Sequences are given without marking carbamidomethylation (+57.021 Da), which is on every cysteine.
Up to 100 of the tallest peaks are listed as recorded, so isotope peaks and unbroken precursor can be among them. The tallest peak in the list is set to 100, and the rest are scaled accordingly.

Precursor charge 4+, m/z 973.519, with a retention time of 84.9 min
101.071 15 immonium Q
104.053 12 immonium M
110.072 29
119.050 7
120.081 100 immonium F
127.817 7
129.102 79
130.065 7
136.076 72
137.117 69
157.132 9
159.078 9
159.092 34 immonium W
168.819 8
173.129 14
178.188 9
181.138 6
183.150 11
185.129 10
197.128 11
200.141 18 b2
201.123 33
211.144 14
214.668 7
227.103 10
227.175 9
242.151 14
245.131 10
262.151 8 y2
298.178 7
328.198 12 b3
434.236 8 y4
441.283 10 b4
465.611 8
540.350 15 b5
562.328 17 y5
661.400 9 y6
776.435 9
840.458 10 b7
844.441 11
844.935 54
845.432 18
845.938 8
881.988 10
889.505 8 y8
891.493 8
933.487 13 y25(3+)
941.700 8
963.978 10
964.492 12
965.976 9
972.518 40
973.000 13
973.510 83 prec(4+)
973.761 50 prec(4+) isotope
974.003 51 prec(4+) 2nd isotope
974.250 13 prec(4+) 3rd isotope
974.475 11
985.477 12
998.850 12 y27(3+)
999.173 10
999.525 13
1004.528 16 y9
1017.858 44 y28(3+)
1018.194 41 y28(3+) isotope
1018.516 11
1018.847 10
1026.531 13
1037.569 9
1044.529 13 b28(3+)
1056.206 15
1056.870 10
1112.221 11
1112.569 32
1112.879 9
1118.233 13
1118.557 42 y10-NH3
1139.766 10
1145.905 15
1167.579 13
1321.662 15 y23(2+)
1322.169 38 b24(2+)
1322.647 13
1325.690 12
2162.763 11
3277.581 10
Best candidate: AKQIVWNGPVGVFEWEAFARGTKALMDEVVKATSR [0.90]
Modified residues: none
Formula: C177H276N48O49S
Source protein: Phosphoglycerate kinase 1 (PGK1, P00558)
Measured neutral mass: 3890.047 Da

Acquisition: The sample was taken from Homo sapiens. The study combines limited proteolysis with SILAC to find proteins whose conformation differs between the non-tumorigenic breast epithelial cell line MCF-10A and the breast cancer cell line MCF-7. Lysates from the two labelled cell lines were mixed and digested either with proteinase K then trypsin, or with trypsin alone. MCF-7 versus MCF-7 mixes served as a null control. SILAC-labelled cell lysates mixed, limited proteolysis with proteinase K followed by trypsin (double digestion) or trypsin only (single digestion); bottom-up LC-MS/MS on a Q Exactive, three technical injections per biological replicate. Sample details: material: cell lysate; method: SILAC, Q Exactive; silac pair: MCF-10A vs MCF-7. Enzyme used for proteolysis: trypsin. Fragmentation was done with HCD.